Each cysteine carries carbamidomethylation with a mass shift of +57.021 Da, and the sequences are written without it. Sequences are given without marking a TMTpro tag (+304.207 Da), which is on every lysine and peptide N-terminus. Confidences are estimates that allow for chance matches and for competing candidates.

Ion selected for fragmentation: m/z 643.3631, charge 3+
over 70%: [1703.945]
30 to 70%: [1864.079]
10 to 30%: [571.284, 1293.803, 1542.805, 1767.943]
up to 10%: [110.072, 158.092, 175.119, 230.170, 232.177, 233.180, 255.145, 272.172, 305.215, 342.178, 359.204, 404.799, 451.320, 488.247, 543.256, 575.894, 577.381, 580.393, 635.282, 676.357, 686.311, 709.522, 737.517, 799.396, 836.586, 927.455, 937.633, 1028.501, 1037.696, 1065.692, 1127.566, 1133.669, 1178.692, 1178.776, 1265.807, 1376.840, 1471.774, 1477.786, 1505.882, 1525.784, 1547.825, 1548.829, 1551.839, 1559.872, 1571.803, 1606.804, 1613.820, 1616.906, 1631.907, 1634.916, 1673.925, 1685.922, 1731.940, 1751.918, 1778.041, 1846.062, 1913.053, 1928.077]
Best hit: KVTQIDM[Oxidation]ESPR
Conf.: confident, 99%
Could also be: none
Mods: oxidation on M7
Molecular formula: C70[13C]14H144N18[15N]4O26S
Matched intensity: 30%
From protein: 28 kDa heat- and acid-stable phosphoprotein (PDAP1, A0A9F5IMZ8)
Position in protein: 97-107
Residues whose order the peaks leave open: none
Annotated peaks: 158.09 -> y1-NH3; 175.12 -> y1; 255.15 -> y2-NH3; 272.17 -> y2; 305.22 -> whole tag; 342.18 -> y3-NH3; 359.20 -> y3; 488.25 -> y4; 571.28 -> y5-CH4SO; 635.28 -> y5; 686.31 -> y6-CH4SO; 709.52 -> a1; 737.52 -> b1; 799.40 -> y7-CH4SO; 836.59 -> b2; 927.46 -> y8-CH4SO; 937.63 -> b3; 1028.50 -> y9-CH4SO; 1037.70 -> a4; 1065.69 -> b4; 1127.57 -> y10-CH4SO; 1178.78 -> b5; 1265.81 -> a6; 1293.80 -> b6; 1376.84 -> b7-CH4SO; 1505.88 -> b8-CH4SO; 1928.08 -> precursor

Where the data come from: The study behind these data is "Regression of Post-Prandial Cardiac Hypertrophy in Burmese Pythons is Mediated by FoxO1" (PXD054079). The material is from Python bivittatus. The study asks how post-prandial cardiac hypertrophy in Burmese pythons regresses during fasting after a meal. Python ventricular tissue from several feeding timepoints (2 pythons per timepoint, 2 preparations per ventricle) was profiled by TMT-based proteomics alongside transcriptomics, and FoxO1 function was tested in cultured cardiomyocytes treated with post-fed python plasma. Sample conditions: material: heart ventricle tissue; mixed: pooled feeding timepoints (TMT multiplex). Proteolysis was carried out with trypsin. The experiment used Q Exactive HF-X as its mass spectrometer. Processing: isotope clusters collapsed and converted to charge 1; other peaks left as measured.